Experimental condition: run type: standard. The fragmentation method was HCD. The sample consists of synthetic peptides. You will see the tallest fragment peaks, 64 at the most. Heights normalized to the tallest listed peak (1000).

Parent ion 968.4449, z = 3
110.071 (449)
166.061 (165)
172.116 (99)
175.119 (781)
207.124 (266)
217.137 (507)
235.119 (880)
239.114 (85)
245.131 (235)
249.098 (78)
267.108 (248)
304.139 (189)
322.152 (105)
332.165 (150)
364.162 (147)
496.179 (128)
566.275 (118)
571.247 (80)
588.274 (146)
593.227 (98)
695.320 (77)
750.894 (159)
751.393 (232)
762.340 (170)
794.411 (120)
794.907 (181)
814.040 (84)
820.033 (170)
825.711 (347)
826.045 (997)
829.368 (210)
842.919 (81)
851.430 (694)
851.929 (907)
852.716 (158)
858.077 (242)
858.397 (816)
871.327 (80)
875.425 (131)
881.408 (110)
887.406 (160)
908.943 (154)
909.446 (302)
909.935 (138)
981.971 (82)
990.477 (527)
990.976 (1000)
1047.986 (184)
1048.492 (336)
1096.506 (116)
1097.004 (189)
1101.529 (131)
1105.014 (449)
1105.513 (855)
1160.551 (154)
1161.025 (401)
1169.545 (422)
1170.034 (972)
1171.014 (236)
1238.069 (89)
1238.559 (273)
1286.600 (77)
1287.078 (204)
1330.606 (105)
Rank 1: MLSPHENDYDNSPTALSRISSPNSDR (prob. 99%)
Molecular formula: C119H187N37O46S
Monoisotopic mass: 2902.3152 Da
Mass error: -0.8 ppm
Matched intensity: 73%
Annotated peaks:
- 175.119: y1+
- 588.274: y5+
- 762.340: y7+
- 875.425: y8+
- 750.894: y14++
- 794.411: y15++
- 851.430: y16++
- 908.943: y17++
- 990.477: y18++
- 1047.986: y19++
- 1105.014: y20++
- 1169.545: y21++
- 1238.069: y22++
- 1286.600: y23++
- 245.131: b2+
- 332.165: b3+
- 566.275: b5+
- 695.320: b6+
- 571.247: y5-NH3+
- 858.397: y8-NH3+
- 1101.529: y10-NH3+
- 842.919: y16-NH3++
- 981.971: y18-NH3++
- 1096.506: y20-NH3++
- 1161.025: y21-NH3++
- 593.227: b10-NH3++
- 217.137: a2+
- 207.124: internal PH-CO
- 235.119: internal PH
- 239.114: internal HE-CO
- 249.098: internal HE-H2O
- 267.108: internal HE
- 304.139: internal SPH-H2O
- 322.152: internal SPH
- 364.162: internal PHE
- 496.179: internal HEND
- 110.071: immonium H
- 751.393: y14++ iso1
- 794.907: y15++ iso1
- 851.929: y16++ iso1
- 909.446: y17++ iso1
- 990.976: y18++ iso1
- 1048.492: y19++ iso1
- 1097.004: y20-NH3++ iso1
- 1105.513: y20++ iso1